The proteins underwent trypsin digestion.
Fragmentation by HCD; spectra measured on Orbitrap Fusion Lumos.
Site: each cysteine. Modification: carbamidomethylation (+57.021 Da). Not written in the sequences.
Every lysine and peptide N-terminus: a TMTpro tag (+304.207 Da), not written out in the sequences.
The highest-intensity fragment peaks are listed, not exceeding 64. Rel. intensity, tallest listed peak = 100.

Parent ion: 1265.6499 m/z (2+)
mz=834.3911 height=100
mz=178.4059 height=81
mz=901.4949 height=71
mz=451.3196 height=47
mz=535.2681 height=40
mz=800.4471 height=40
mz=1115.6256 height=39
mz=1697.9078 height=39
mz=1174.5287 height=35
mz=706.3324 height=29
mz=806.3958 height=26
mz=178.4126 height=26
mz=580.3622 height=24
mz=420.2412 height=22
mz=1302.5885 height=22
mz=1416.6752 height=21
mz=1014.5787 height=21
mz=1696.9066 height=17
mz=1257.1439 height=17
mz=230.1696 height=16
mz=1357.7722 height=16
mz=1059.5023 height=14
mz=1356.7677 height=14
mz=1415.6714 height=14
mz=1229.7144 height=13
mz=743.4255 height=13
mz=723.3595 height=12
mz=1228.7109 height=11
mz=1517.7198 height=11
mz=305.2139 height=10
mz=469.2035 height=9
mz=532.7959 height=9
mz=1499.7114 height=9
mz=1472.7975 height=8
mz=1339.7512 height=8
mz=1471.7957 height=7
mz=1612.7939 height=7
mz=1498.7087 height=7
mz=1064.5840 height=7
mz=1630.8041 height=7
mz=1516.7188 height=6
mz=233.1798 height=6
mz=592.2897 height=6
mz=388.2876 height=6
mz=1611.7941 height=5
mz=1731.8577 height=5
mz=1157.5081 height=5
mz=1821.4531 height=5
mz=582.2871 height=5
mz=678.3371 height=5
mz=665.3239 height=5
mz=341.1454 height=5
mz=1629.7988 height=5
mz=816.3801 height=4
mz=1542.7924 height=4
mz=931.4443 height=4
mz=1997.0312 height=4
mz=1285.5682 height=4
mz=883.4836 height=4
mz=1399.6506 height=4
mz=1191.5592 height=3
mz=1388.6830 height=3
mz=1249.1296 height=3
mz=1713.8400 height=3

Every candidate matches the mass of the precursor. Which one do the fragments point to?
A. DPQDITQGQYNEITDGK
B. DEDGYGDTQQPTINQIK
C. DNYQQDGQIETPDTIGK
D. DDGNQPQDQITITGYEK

Selected: D, DDGNQPQDQITITGYEK. b and y ion matches: 2 for A, 4 for B, 3 for C and 23 for D.

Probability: 0.99
Peak assignments:
  305.2139 tag ion
  341.1454 internal PQD
  420.2412 b1
  451.3196 y1
  469.2035 internal QPQD
  535.2681 b2
  580.3622 y2
  582.2871 internal PQDQI
  592.2897 b3
  678.3371 a4
  706.3324 b4
  743.4255 y3
  800.4471 y4
  806.3958 a5
  816.3801 b5-H2O
  834.3911 b5
  883.4836 y5-H2O
  901.4949 y5
  931.4443 b6
  1014.5787 y6
  1059.5023 b7
  1115.6256 y7
  1157.5081 b8-NH3
  1174.5287 b8
  1228.7109 y8
  1229.7144 y8 13C
  1257.1439 parent-NH3++
  1285.5682 b9-NH3
  1302.5885 b9
  1339.7512 y9-NH3
  1356.7677 y9
  1357.7722 y9 13C
  1415.6714 b10
  1416.6752 b10 13C
  1471.7957 y10
  1472.7975 y10 13C
  1498.7087 b11-H2O
  1499.7114 b11-H2O 13C
  1516.7188 b11
  1517.7198 b11 13C
  1611.7941 b12-H2O
  1612.7939 b12-H2O 13C
  1629.7988 b12
  1630.8041 b12 13C
  1696.9066 y12